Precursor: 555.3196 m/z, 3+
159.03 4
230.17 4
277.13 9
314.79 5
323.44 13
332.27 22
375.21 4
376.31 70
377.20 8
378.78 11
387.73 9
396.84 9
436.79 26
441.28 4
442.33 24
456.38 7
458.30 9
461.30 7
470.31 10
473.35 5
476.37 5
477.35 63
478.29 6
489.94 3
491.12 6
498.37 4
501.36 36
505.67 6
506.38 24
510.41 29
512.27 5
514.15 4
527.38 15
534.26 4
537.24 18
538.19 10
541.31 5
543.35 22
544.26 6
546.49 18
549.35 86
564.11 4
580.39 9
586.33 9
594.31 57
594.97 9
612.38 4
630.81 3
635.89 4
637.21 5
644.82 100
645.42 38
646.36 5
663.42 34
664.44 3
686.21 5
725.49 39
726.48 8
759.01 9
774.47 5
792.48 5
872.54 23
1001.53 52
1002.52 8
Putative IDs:
1. [TMT6plex]-VEPGIFEWTK[TMT6plex] (50%)
2. [TMT6plex]-VEPGLFEWTK[TMT6plex] (50%)
Fragment annotation (top candidate): b9^2+ at 644.82; prec-H2O^3+ at 549.35; y1 at 376.31; y2 at 477.35; b8^2+ at 594.31; b7 at 1001.53; b5 at 725.49; b7^2+ at 501.36; y3 at 663.42; b6^2+ at 436.79; b6 at 872.54; y3^2+ at 332.27; y7-H2O^2+ at 546.49; a3 at 527.38; y5^2+ at 470.31; b2 at 458.30; y4^2+ at 396.84; b5 isotope at 726.48; y1 isotope at 377.20; b7 isotope at 1002.52; y5-H2O^2+ at 461.30; y2 isotope at 478.29; y4-H2O at 774.47; y4 at 792.48; b9-H2O^2+ at 635.89; immonium W at 159.03; b4 at 612.38; y3 isotope at 664.44

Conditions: Organism: Homo sapiens. The sample: fraction: 17. Protease for the digest: trypsin. Acquisition: CID on Orbitrap Fusion Lumos. Fragment m/z values are accurate only to about 0.5.